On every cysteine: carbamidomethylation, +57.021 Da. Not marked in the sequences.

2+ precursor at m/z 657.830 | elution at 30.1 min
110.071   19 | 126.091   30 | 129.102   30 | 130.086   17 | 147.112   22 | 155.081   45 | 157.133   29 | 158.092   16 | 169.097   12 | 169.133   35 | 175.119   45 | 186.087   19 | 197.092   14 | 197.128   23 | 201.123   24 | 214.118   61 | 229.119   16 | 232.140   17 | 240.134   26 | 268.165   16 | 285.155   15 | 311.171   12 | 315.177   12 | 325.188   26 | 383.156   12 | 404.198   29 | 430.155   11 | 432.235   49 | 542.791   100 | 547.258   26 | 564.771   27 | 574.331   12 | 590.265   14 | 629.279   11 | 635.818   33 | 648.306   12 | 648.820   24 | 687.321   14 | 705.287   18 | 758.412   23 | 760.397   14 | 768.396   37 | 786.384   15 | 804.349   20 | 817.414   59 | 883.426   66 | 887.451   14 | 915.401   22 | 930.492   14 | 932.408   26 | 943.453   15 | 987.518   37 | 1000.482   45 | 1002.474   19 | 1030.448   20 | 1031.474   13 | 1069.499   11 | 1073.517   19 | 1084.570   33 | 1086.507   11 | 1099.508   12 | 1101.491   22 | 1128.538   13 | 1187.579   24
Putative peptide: TGRGPLADDWAR
Est. probability: 0.99
Elemental formula: C56H87N19O18 | Theoretical neutral mass: 1313.6476 Da | Intensity explained: 23% | Bonds covered: 6 of 11 | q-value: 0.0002 | Taxon: Mus musculus
Assigned peaks: y1 +R 175.119, y3 +WA 432.235, y4 +D 547.258, y8 943.453, y9 +G 1000.482, b3 +TGR 315.177, b8 768.396, b9 +D 883.426, b10 +W 1069.499, y1-NH3 158.092, p-H2O++ 648.820, int(GPL) 268.165

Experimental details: Species listed for the study: Homo sapiens and Mus musculus. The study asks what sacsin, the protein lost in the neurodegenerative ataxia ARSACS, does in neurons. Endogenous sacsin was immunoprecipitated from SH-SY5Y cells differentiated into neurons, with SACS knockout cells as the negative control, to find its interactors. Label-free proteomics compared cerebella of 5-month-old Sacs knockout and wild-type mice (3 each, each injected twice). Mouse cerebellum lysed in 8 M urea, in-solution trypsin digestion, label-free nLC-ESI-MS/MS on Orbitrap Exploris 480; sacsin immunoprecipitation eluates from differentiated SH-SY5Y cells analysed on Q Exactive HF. The protease here was trypsin. Fragmented by HCD.